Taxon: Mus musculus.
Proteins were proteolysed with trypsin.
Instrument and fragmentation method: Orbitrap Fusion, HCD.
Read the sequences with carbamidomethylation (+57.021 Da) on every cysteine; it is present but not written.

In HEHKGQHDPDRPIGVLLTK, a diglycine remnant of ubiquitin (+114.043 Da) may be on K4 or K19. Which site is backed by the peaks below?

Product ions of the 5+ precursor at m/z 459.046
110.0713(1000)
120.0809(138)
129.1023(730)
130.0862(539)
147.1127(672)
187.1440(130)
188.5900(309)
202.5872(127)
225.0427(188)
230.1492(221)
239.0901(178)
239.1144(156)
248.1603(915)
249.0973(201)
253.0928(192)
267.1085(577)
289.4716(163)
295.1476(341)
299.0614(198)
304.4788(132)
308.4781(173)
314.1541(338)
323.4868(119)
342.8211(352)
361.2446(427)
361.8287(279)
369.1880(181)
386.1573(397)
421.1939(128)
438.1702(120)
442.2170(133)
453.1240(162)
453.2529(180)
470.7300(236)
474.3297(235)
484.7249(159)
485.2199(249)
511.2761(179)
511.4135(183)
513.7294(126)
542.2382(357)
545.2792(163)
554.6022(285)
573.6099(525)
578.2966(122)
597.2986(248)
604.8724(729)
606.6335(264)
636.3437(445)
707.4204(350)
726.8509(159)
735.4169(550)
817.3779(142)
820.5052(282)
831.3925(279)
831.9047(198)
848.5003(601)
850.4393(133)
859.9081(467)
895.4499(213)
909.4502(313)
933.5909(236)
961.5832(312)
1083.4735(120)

Looking at y1 at 147.1127, y2 at 248.1603 and y11^2 at 604.8724, the match is with K4, not with K19. The position is K4, as in HEHK(+114.04)GQHDPDRPIGVLLTK.

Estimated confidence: almost certain
Assigned peaks: 110.0713 -> immonium H; 129.1023 -> y1-H2O; 130.0862 -> y1-NH3; 147.1127 -> y1; 202.5872 -> b3^2; 230.1492 -> y2-H2O; 239.1144 -> a2; 248.1603 -> y2; 249.0973 -> b2-H2O; 253.0928 -> internal HD; 267.1085 -> b2; 323.4868 -> b7^3; 361.2446 -> y3; 361.8287 -> b8^3; 369.1880 -> internal PDR; 386.1573 -> b3-H2O; 438.1702 -> internal GQHD; 474.3297 -> y4; 484.7249 -> b7^2; 542.2382 -> b8^2; 554.6022 -> b13^3; 573.6099 -> b14^3; 604.8724 -> y11^2; 606.6335 -> b15^3; 636.3437 -> internal PDRPIG; 831.3925 -> b6; 859.9081 -> b14^2; 909.4502 -> b15^2; 1083.4735 -> b8